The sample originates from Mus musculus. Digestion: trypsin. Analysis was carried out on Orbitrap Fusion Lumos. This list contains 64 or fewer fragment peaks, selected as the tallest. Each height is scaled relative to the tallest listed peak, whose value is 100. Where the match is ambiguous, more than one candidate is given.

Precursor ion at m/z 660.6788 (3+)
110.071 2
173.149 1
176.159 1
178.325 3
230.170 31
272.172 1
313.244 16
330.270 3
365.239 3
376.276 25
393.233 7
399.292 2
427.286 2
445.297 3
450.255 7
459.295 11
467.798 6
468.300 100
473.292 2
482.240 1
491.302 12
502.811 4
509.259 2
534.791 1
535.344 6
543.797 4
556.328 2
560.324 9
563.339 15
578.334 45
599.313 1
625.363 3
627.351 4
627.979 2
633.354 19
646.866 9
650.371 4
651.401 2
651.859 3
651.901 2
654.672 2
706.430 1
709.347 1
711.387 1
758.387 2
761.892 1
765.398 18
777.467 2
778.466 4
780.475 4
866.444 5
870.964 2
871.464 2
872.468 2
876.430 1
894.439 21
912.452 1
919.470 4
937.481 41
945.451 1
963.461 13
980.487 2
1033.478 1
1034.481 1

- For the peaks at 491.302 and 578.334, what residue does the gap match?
  They sit 87.032 apart, and that matches serine (S) (residue mass 87.032).

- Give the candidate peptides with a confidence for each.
  [TMT6plex]-YGISDEC[Trioxidation]K[TMT6plex]SDK[TMT6plex] (90%)

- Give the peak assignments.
  468.300 y(4)^2
578.334 y(3)
230.170 cleaved tag
376.276 y(1)
894.439 b(6)
765.398 b(5)
563.339 b(3)
491.302 y(2)
459.295 y(4)-18^2
560.324 y(3)-18
393.233 b(1)
450.255 b(2)
535.344 a(3)
866.444 a(6)
650.371 b(4)
543.797 y(5)^2
445.297 int. K[TMT6plex]S
365.239 a(1)
654.672 parent-18^3
427.286 int. K[TMT6plex]S-18
509.259 int. C[Trioxidation]K[TMT6plex]
473.292 y(2)-18
534.791 y(5)-18^2
709.347 y(8)^2
876.430 b(6)-18
599.313 y(6)-18^2

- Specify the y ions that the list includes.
  y1, y2, y3, y4, y5 and y8.